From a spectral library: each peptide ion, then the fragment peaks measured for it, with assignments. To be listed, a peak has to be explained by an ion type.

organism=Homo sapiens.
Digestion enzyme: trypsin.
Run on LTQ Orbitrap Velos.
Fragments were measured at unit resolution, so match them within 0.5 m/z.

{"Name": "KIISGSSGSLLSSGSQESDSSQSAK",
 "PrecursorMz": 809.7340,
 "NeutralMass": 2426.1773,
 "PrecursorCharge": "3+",
 "m_z": [305.36, 520.25, 522.41, 566.27, 607.53, 681.51, 722.54, 749.51, 844.71, 853.69, 902.28, 920.58, 938.50, 954.54, 998.24, 1043.88, 1053.30, 1062.31, 1066.76, 1105.60, 1130.85, 1141.42, 1210.85],
 "abundance": [12, 25, 16, 14, 59, 29, 58, 30, 21, 51, 30, 25, 41, 29, 18, 18, 42, 49, 24, 47, 26, 100, 16],
 "label": ["y3", "y5", "b11^2", "b12^2", "y6", "b15^2", "y7", "y15^2", "b18-H2O^2", "b18^2", "b19-H2O^2", "y9-H2O", "y9", "b20^2", "b21^2", "b11", "b22-H2O^2", "b22^2", "y10", "b23^2", "b12", "b24^2", "y12"]}
Est. probability: 99%